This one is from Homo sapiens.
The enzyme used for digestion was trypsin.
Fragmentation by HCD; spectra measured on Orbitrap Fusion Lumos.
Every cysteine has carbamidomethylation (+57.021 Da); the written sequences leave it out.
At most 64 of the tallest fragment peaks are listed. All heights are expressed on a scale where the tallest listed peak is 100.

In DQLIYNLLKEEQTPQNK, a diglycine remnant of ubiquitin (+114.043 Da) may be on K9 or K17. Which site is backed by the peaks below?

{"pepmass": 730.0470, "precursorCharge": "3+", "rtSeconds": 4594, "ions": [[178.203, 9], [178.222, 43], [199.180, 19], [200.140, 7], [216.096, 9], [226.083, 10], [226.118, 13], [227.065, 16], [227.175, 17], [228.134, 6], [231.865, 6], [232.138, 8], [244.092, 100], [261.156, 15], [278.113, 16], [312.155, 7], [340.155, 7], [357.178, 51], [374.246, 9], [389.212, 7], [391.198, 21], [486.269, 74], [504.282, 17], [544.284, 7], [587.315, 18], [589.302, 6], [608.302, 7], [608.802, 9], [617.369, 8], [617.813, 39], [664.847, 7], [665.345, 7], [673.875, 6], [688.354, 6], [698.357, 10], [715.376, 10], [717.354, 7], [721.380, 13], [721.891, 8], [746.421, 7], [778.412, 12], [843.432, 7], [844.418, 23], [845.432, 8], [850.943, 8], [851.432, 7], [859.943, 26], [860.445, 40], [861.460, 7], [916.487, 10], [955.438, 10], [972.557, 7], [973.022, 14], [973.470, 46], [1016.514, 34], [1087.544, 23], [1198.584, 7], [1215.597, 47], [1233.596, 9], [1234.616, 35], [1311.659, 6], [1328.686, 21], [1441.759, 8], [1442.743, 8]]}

K9 is the modified position, so the peptide reads DQLIYNLLK(gg)EEQTPQNK. y4 at 486.269, y7 at 844.418 and y8 at 973.470 will fit K9 but will not fit K17.

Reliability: 99%
Fragment ions: 261.16 is y2 +NK | 389.21 is y3 +Q | 486.27 is y4 +P | 587.32 is y5 +T | 715.38 is y6 +Q | 844.42 is y7 +E | 973.47 is y8 +E | 1215.60 is y9 +K(gg) | 608.30 is y9 2+ | 1328.69 is y10 +L | 664.85 is y10 2+ | 1441.76 is y11 +L | 721.38 is y11 2+ | 778.41 is y12 2+ +N | 859.94 is y13 2+ +Y | 916.49 is y14 2+ +I | 973.02 is y15 2+ +L | 244.09 is b2 +DQ | 357.18 is b3 +L | 860.45 is b7 | 698.36 is y6-NH3 | 955.44 is y8-H2O | 1198.58 is y9-NH3 | 1311.66 is y10-NH3 | 850.94 is y13-H2O 2+ | 851.43 is y13-NH3 2+ | 226.08 is b2-H2O | 227.07 is b2-NH3 | 340.16 is b3-NH3 | 843.43 is b7-NH3 | 216.10 is a2 | 199.18 is LI-CO internal | 200.14 is NL-CO internal | 226.12 is PQ internal | 227.18 is LI internal | 228.13 is NL internal | 278.11 is YN internal | 391.20 is IYN internal | 504.28 is LIYN internal | 608.80 is y9 2+ M+1 | 665.35 is y10 2+ M+1